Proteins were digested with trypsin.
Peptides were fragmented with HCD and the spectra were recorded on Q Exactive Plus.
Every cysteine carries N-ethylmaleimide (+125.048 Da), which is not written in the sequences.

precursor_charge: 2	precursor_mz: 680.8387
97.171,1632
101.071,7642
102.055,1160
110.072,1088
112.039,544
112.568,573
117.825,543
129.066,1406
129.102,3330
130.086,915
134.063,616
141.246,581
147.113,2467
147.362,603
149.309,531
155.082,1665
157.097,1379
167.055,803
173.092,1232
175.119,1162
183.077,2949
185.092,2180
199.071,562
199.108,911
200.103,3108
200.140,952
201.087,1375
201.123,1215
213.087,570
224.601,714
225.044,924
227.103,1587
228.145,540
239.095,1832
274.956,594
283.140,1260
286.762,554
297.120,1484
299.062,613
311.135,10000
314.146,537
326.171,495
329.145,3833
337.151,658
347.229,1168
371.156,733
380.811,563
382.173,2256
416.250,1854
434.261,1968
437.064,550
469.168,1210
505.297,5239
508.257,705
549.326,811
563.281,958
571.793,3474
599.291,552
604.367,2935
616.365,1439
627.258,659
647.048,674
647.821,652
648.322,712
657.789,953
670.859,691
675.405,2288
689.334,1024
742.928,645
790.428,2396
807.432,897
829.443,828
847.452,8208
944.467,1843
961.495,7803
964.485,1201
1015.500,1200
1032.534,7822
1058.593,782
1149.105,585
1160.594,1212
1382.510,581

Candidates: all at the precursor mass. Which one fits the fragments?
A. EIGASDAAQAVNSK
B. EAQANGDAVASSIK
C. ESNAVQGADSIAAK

Answer: B
How many b and y ions does each candidate match? 1 for A, 13 for B and 1 for C.

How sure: 0.99
Peak assignments: {"b3-H2O": 311.135, "y9": 847.452, "y11": 1032.534, "y10": 961.495, "Q immonium": 101.071, "y5": 505.297, "b3": 329.145, "y12-H2O^2+": 571.793, "y1-H2O": 129.102, "internal-AQ": 200.103, "b2-H2O": 183.077, "y6": 604.367, "y1": 147.113, "y8": 790.428, "y7": 675.405, "b4-H2O": 382.173, "y4": 434.261, "y4-H2O": 416.250, "y10-NH3": 944.467, "b2": 201.087, "a2": 173.092, "internal-SI": 201.123, "y12": 1160.594, "y11-NH3": 1015.500, "y3": 347.229, "a1": 102.055, "y1-NH3": 130.086, "y9-H2O": 829.443, "y11-NH3^2+": 508.257, "internal-QAN": 314.146}